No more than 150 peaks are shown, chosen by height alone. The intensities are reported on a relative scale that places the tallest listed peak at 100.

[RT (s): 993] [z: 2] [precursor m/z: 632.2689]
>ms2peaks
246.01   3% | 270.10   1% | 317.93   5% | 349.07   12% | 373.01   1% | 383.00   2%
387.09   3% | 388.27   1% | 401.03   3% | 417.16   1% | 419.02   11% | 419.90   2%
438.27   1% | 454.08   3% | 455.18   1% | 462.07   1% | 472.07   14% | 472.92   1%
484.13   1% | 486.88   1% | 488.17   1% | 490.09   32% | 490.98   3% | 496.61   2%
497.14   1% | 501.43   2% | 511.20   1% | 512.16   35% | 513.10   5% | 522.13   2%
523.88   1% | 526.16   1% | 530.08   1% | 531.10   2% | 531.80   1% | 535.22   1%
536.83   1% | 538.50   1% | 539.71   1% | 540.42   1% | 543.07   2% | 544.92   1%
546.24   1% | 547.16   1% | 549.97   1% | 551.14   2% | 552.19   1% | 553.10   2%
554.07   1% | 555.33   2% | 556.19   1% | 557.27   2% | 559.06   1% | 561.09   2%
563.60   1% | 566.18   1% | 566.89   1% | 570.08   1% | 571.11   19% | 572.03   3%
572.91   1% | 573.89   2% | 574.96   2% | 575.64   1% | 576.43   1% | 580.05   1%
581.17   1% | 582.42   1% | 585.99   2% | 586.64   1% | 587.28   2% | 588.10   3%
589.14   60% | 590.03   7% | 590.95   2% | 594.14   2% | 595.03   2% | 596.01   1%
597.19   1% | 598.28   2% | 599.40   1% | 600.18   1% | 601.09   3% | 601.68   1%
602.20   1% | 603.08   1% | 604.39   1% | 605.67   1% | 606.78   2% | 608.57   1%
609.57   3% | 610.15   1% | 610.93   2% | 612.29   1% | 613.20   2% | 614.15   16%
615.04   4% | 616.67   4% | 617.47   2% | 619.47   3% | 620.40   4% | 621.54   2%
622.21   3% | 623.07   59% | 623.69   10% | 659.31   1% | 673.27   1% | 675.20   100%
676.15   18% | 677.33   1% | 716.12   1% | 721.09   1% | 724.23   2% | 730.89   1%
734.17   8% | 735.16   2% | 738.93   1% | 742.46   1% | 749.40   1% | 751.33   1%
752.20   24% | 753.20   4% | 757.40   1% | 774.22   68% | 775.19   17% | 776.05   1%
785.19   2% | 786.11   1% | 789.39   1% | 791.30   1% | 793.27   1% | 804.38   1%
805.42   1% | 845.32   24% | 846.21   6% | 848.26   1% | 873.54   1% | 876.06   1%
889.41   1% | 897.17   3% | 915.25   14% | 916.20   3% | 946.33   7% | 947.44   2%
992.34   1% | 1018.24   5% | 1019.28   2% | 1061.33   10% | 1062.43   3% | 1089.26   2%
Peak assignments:
- y5, 675.20
- y6, 774.22
- b6, 589.14
- p-H2O²⁺, 623.07
- y4, 512.16
- b5, 490.09
- y7, 845.32
- b7, 752.20
- b6-H2O, 571.11
- y5+i, 676.15
- y6+i, 775.19
- b5-H2O, 472.07
- b8, 915.25
- y3, 349.07
- b4, 419.02
- y9, 1061.33
- b7-H2O, 734.17
- y8, 946.33
- b6+i, 590.03
- y7+i, 846.21
- b9, 1018.24
- b3, 317.93
- y4+i, 513.10
- b7+i, 753.20
- b5+i, 490.98
- b6-H2O+i, 572.03
- b4-H2O, 401.03
- y9+i, 1062.43
- b8+i, 916.20
- y2, 246.01
- b8-H2O, 897.17
- b7-H2O+i, 735.16
- b10, 1089.26
- y8+i, 947.44
- b4+i, 419.90
- b9+i, 1019.28
- b5-H2O+i, 472.92
Leading candidate: SDDTAVYYCAR (99%)
Modified residues: none | Calculated monoisotopic mass: 1262.5238 Da | Precursor error: -0.4 ppm | Explained intensity: 76% | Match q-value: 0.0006 | Neutral mass: 1262.523 Da

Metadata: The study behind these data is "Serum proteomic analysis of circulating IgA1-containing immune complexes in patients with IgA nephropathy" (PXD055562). The sample comes from Homo sapiens. The sample: material: blood serum; extract: polymeric IgA1 fraction. Protease used: trypsin. The instrument was LTQ Orbitrap Velos. Fragment masses are of low resolution, good to about 0.5 m/z.